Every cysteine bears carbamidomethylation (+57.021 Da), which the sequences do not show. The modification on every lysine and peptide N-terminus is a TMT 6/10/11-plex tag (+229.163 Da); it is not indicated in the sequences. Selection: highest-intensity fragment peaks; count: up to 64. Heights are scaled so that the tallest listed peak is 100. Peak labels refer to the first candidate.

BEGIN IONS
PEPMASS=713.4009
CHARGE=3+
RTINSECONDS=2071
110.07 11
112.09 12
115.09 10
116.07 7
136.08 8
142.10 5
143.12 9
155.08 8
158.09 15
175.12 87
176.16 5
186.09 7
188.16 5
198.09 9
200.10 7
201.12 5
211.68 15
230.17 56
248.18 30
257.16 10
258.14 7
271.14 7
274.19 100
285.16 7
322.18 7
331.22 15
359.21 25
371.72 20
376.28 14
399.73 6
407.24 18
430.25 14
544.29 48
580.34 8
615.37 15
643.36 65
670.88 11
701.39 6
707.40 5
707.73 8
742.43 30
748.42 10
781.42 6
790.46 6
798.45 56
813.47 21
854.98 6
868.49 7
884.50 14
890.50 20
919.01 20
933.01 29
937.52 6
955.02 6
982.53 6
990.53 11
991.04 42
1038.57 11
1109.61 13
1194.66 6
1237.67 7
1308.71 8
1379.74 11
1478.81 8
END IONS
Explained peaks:
- y1 +R, 175.12
- y2 +V, 274.19
- y6, 701.39
- y7 +P, 798.45
- y7^2, 399.73
- y14^2, 748.42
- y16^2 +NV, 854.98
- y17^2 +A, 890.50
- b1 +E, 359.21
- b2 +A, 430.25
- b3 +N, 544.29
- b4 +V, 643.36
- b5 +V, 742.43
- b6 +A, 813.47
- b7 +A, 884.50
- b11^2, 670.88
- b15^2, 868.49
- b16^2 +E, 933.01
- b17^2 +V, 982.53
- y1-NH3, 158.09
- y2-NH3, 257.16
- y7-NH3, 781.42
- y8-NH3, 937.52
- y9-NH3, 1038.57
- y10-NH3, 1109.61
- y11-NH3, 1237.67
- y12-NH3, 1308.71
- y13-NH3, 1379.74
- y14-NH3, 1478.81
- a1, 331.22
- a4, 615.37
- precursor-H2O^3, 707.40
- precursor-NH3^3, 707.73
- PG internal, 155.08
- AN internal, 186.09
- AQ internal, 200.10
- AAQ internal, 271.14
- ANV internal, 285.16
- imm. R-NH3, 112.09
- cleaved tag, 230.17
Ranked matches:
1. EANVVAAQATRPGIQEVR: near certain, 99%
Bonds covered: 12 of 17; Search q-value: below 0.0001; Species: Synechococcus elongatus; Order not shown by the fragments: Q8-R11, G13-Q15

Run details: Source organism: Synechococcus elongatus PCC 7942 = FACHB-805. Proteomic analysis of a Synechococcus elongatus PCC 7942 strain engineered for inducible sucrose secretion, to see how sucrose export changes the proteome. Samples were TMT-labelled and pooled, so the single run holds several conditions mixed together. The sample: strain: PCC 7942. Protein digestion was performed with trypsin. Analysis was carried out on Q Exactive HF.